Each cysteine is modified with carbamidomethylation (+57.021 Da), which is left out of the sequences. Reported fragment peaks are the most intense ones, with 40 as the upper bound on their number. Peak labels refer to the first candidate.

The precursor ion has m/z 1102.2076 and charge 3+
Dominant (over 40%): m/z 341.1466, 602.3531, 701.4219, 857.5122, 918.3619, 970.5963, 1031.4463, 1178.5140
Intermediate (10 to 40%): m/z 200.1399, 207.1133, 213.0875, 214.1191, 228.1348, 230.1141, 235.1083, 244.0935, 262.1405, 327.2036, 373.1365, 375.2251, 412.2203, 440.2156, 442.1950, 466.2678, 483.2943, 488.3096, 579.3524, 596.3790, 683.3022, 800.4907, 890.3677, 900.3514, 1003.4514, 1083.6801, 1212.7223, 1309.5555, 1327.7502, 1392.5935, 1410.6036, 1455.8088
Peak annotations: 262.1405 [y2 +DK]; 375.2251 [y3 +I]; 488.3096 [y4 +L]; 602.3531 [y5 +N]; 701.4219 [y6 +V]; 800.4907 [y7 +V]; 857.5122 [y8 +G]; 970.5963 [y9 +I]; 1083.6801 [y10 +I]; 1212.7223 [y11 +E]; 1327.7502 [y12 +D]; 1455.8088 [y13 +Q]; 235.1083 [b2 +SF]; 918.3619 [b8]; 1031.4463 [b9 +I]; 1178.5140 [b10 +F]; 1309.5555 [b11 +M]; 1410.6036 [b12 +T]; 900.3514 [b8-H2O]; 1392.5935 [b12-H2O]; 207.1133 [a2]; 890.3677 [a8]; 1003.4514 [a9]; 200.1399 [internal-QV-CO]; 213.0875 [internal-PD]; 214.1191 [internal-VN]; 228.1348 [internal-QV]; 230.1141 [internal-TQ]; 244.0935 [internal-QD]; 327.2036 [internal-VNL]; 341.1466 [internal-PDQ]; 373.1365 [internal-QDE]; 440.2156 [internal-PDQV]; 442.1950 [internal-TPDQ]; 683.3022 [internal-PDQVQD]
Potential peptides:
1. SFTQDDSHIFMTPDQVQDEIIGVVNLIDK - almost certain
Modifications: none | Molecular formula: C145H226N36O50S | Calculated mass: 3303.5969 Da | Mass error: +1.2 ppm | Share of listed intensity explained: 93% | Bond coverage: 18 of 28 | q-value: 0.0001 | From protein: Threonine--tRNA ligase (thrS, Q8RFS6) | Protein positions: 359-387

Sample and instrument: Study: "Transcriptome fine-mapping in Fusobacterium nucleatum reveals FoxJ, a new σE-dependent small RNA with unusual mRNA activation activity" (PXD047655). Sampled organism(s): Fusobacterium nucleatum subsp. nucleatum ATCC 23726. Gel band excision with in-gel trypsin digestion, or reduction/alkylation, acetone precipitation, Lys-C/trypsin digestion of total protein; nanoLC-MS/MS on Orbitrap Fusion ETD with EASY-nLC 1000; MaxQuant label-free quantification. Recorded for this sample: strain: ATCC 23726; material: cells; genome: NZ_CP028109.1. Proteins were digested with trypsin. The fragmentation method was HCD, and the measurements were made on Orbitrap Fusion.